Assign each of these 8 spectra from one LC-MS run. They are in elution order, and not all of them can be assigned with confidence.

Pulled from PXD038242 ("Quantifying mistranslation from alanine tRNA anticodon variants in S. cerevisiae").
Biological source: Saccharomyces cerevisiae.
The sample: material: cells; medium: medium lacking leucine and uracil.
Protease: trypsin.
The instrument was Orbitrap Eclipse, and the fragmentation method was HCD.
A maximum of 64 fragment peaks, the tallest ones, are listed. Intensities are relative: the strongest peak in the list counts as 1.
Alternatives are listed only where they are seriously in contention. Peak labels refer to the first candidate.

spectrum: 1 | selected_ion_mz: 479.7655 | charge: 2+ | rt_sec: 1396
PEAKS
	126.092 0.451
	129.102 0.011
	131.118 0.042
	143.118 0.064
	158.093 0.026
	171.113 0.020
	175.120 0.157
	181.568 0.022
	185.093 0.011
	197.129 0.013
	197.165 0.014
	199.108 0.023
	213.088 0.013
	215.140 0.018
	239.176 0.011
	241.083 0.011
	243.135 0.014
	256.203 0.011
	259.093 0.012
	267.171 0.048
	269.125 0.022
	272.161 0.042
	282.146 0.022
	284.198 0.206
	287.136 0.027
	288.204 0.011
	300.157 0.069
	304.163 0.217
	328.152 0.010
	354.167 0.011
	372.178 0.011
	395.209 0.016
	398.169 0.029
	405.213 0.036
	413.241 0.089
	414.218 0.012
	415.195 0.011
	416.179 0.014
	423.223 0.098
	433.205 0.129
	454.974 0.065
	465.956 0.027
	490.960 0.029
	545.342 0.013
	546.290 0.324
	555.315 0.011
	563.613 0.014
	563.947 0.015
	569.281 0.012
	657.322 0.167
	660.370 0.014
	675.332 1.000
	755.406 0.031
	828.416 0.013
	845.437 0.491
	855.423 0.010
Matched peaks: 175.120 y_1; 304.163 y_2; 433.205 y_3; 546.290 y_4; 675.332 y_5; 845.437 y_6; 423.223 y_6 2+; 284.198 b_2; 413.241 b_3; 158.093 y_1-NH3; 287.136 y_2-NH3; 415.195 y_3-H2O; 416.179 y_3-NH3; 657.322 y_5-H2O; 828.416 y_6-NH3; 414.218 y_6-H2O 2+; 267.171 b_2-NH3; 256.203 a_2; 215.140 internal EI-CO; 241.083 internal EE-H2O; 243.135 internal EI; 259.093 internal EE; 272.161 internal K(ac)E-CO; 282.146 internal K(ac)E-H2O; 300.157 internal K(ac)E; 354.167 internal EIE-H2O; 372.178 internal EIE; 126.092 immonium K(ac)-NH3; 143.118 immonium K(ac)
Peptide matches:
1. LK(ac)EIEER, probability 0.98

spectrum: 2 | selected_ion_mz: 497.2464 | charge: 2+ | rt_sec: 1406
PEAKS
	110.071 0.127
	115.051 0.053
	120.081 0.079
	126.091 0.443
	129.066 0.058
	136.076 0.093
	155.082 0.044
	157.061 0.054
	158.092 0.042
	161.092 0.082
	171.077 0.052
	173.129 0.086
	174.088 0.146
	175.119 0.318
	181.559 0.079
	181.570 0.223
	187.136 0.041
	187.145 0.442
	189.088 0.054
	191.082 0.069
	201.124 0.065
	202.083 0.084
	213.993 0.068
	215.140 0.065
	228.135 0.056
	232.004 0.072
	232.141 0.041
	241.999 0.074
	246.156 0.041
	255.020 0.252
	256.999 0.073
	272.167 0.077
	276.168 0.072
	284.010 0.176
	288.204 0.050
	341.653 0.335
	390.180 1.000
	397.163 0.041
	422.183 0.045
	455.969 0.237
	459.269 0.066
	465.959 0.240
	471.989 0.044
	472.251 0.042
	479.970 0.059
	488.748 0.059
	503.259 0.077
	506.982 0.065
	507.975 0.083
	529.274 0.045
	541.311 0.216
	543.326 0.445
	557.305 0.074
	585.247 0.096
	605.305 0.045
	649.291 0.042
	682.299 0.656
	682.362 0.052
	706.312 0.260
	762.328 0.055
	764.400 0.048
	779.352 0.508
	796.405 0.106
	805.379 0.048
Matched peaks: 175.119 y_1; 422.183 y_3; 585.247 y_4; 682.299 y_5; 341.653 y_5 2+; 779.352 y_6; 390.180 y_6 2+; 215.140 b_2; 158.092 y_1-NH3; 762.328 y_6-NH3; 187.145 a_2; 136.076 immonium Y
Peptide matches:
1. TLPPYC(cam)SR, probability 0.90

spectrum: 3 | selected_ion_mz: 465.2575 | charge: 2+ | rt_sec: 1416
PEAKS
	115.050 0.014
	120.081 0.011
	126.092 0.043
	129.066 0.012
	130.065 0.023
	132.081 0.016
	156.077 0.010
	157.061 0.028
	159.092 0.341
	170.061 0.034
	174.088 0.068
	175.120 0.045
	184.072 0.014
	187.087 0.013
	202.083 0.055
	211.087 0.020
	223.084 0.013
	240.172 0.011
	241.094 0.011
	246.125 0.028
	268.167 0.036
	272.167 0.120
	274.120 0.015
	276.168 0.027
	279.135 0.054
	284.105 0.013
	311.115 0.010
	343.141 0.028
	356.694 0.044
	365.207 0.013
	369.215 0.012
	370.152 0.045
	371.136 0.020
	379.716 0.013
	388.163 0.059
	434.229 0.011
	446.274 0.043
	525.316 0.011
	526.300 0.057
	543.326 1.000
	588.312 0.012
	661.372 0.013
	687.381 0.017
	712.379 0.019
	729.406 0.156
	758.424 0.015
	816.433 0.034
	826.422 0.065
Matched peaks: 175.120 y_1; 687.381 y_5; 816.433 y_6; 126.092 immonium K(ac)-NH3
Peptide matches:
1. LENK(ac)LDR, probability 0.45

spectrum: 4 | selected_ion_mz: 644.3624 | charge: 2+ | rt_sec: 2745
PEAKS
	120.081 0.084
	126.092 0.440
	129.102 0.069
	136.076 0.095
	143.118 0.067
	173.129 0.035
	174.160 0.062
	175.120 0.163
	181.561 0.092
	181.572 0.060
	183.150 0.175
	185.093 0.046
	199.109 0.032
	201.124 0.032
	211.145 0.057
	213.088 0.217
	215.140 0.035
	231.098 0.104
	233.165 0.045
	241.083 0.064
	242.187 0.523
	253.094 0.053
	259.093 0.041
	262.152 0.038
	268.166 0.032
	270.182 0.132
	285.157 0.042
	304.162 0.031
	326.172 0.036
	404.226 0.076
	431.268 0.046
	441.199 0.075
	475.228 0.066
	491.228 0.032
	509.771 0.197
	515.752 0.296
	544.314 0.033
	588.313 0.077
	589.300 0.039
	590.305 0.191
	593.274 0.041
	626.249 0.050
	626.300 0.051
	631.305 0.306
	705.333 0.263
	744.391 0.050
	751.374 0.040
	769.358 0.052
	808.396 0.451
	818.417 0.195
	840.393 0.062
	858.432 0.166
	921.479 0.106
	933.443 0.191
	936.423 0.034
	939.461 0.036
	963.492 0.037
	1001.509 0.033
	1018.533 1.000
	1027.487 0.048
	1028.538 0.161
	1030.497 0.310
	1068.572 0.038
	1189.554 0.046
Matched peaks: 175.120 y_1; 304.162 y_2; 475.228 y_4; 588.313 y_5; 751.374 y_6; 808.396 y_7; 921.479 y_8; 1018.533 y_9; 509.771 y_9 2+; 270.182 b_2; 1001.509 y_9-NH3; 143.118 a_1; 242.187 a_2; 268.166 internal PIG; 285.157 internal IGN; 544.314 internal PIGYI; 126.092 immonium K(ac)-NH3; 136.076 immonium Y
Peptide matches:
1. K(ac)VPIGYIGNER, probability 0.95
Likely co-fragmented peptide: EEPDIDWSAAR, charge 2, m/z 644.80; its peaks: 259.093 b_2; 404.226 y_4; 590.305 y_5; 705.333 y_6; 818.417 y_7; 933.443 y_8; 1030.497 y_9

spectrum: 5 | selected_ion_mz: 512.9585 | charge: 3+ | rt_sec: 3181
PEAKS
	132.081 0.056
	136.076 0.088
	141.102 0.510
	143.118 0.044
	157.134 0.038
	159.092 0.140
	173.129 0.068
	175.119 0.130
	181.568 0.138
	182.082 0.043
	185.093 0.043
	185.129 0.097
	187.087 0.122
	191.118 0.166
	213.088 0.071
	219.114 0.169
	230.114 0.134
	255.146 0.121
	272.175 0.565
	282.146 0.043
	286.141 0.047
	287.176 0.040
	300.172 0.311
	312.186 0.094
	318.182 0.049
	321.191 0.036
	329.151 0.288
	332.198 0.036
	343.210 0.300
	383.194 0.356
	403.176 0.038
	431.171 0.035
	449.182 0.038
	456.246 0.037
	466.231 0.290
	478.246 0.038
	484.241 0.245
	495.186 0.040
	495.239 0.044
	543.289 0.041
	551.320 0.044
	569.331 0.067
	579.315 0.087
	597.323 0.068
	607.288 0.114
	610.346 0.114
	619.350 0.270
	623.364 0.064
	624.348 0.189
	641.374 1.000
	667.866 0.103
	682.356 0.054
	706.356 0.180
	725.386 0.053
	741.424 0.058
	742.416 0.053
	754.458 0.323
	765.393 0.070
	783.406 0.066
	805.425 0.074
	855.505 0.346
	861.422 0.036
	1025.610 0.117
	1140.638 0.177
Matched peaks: no assignments
Peptide matches: not identified

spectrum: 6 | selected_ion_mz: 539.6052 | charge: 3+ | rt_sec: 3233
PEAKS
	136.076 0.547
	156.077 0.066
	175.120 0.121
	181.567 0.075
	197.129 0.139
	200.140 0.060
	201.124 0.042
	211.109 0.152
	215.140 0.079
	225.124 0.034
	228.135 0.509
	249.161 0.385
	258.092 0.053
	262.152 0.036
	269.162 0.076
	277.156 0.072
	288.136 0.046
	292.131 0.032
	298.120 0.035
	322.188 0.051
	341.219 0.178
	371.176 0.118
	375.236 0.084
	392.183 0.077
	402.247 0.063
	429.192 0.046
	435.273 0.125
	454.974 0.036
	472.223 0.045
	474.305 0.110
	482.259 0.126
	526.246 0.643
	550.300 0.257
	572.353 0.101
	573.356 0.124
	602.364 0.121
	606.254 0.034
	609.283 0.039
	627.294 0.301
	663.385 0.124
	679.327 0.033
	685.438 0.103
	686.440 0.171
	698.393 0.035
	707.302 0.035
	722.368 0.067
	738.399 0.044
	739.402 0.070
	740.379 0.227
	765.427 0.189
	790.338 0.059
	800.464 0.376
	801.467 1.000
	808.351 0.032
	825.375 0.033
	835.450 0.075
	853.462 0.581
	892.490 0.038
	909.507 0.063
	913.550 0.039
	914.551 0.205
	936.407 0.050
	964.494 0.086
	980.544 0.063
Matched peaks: 175.120 y_1; 322.188 y_2; 435.273 y_3; 550.300 y_4; 663.385 y_5; 892.490 y_7; 679.327 y_11-NH3 2+; 225.124 b_2-H2O; 606.254 b_5-H2O; 707.302 b_6-H2O; 808.351 b_7-H2O; 936.407 b_8-H2O; 215.140 a_2
Peptide matches:
1. ELDEHTTQIDLFR, probability 0.90

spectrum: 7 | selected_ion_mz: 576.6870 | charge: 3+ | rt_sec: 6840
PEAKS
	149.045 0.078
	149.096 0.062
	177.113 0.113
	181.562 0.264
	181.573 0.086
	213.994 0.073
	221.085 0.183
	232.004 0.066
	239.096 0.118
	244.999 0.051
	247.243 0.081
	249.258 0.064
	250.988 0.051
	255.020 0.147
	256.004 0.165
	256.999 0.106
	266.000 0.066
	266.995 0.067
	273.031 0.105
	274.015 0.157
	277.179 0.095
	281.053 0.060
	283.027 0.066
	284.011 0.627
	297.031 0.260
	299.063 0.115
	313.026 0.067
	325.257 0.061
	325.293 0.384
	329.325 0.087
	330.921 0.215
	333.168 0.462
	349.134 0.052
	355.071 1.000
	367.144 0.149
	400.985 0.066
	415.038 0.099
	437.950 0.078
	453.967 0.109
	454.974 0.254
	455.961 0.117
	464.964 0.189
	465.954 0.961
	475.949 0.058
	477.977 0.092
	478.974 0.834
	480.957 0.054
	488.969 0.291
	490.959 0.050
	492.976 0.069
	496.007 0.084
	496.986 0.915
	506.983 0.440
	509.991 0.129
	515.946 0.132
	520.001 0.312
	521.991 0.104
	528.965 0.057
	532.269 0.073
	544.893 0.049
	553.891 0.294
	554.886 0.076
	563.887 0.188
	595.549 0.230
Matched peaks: no assignments
Peptide matches: no peptide assigned

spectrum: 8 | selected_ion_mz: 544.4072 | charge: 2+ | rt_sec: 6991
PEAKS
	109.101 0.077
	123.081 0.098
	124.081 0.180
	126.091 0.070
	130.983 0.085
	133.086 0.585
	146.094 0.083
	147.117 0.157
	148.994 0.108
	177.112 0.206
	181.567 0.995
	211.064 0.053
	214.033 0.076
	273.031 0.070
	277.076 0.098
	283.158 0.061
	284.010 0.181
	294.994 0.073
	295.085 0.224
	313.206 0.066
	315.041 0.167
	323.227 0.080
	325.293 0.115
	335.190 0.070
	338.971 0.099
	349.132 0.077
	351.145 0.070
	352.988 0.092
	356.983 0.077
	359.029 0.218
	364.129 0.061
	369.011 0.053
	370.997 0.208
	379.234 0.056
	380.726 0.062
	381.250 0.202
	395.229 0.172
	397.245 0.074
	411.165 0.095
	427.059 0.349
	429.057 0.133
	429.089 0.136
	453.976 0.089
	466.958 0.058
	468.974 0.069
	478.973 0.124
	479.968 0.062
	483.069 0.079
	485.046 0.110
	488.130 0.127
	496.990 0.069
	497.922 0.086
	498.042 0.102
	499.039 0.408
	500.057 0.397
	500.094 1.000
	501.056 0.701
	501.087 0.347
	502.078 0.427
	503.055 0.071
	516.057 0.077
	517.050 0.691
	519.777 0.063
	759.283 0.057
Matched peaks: no assignments
Peptide matches: none found